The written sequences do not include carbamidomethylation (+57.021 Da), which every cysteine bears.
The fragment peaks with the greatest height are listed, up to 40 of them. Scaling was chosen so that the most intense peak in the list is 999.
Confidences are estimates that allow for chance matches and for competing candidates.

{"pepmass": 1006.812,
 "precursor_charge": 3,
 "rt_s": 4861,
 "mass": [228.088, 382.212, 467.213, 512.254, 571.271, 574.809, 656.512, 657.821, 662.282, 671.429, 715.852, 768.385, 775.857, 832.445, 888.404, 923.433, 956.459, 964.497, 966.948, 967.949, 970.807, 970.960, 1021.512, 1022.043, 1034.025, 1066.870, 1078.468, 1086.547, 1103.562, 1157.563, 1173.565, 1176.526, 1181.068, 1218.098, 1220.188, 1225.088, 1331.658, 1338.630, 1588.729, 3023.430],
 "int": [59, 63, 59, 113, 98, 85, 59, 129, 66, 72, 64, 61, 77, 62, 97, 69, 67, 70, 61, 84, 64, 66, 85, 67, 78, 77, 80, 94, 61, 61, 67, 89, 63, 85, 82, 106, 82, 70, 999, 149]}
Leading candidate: LDNEVSSDIISTGVPGLNEMFNSGGFYR - 0.90
Modified residues: none; Chemical formula: C131H200N34O46S; Explained intensity: 43%; Bonds covered: 8 of 27; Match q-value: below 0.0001; Organism: Flavobacterium johnsoniae; Neutral mass: 3017.414 Da
Matched peaks:
  1078.468 y9
  1588.729 y14
  923.433 y17²⁺ +TGV
  966.948 y18²⁺ +S
  1181.068 y22²⁺
  1338.630 y25²⁺ +EVS
  571.271 b5
  1086.547 b10
  1173.565 b11 +S
  1331.658 b13 +TG
  382.212 int PGLN

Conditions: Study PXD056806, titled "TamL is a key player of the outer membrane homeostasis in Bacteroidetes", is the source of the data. The sample comes from Flavobacterium johnsoniae. Recorded for this sample: medium: CYE medium. enzyme=trypsin. Instrument of acquisition: timsTOF Pro.